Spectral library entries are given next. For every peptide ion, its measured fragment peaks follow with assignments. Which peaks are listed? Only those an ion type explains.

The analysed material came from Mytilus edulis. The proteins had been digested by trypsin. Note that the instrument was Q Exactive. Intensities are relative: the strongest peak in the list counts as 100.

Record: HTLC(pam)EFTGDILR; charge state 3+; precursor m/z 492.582
"102.0549","11" "E immonium"
"110.0711","41" "H immonium"
"112.0867","2" "R-NH3 immonium"
"120.0805","100" "F immonium"
"131.0812","2" "int(TG-CO)"
"158.0915","6" "y1-NH3"
"159.0760","3" "int(TG)"
"175.1184","33" "y1"
"187.1435","5" "int(TL-CO)"
"199.1800","5" "int(IL-CO)"
"211.1168","3" "a2"
"215.1384","3" "int(TL)"
"221.1019","3" "b2-H2O"
"221.1277","4" "int(FT-CO)"
"227.1749","2" "int(IL)"
"231.1116","5" "int(FT-H2O)"
"239.1129","29" "b2"
"249.1221","8" "int(FT)"
"271.1757","9" "y2-NH3"
"274.1017","9" "int(TGD)"
"277.1180","2" "int(EF)"
"286.1383","5" "int(GDI)"
"288.2025","8" "y2"
"304.0944","3" "int(C(pam)E)"
"334.1873","4" "b3-H2O"
"352.1971","15" "b3"
"387.1879","2" "int(TGDI)"
"401.2856","39" "y3"
"498.2445","4" "a4"
"508.2313","3" "b4-H2O"
"516.3122","16" "y4"
"526.2430","13" "b4"
"573.3338","65" "y5"
"627.2871","5" "a5"
"637.2733","8" "b5-H2O"
"655.2841","35" "b5"
"656.3726","3" "y6-H2O"
"674.3806","53" "y6"
"774.3594","3" "a6"
"784.3464","3" "b6-H2O"
"802.3507","6" "b6"
"821.4521","9" "y7"
"932.4834","5" "y8-H2O"
"1106.5316","3" "y9-H2O"
Posterior probability: 0.90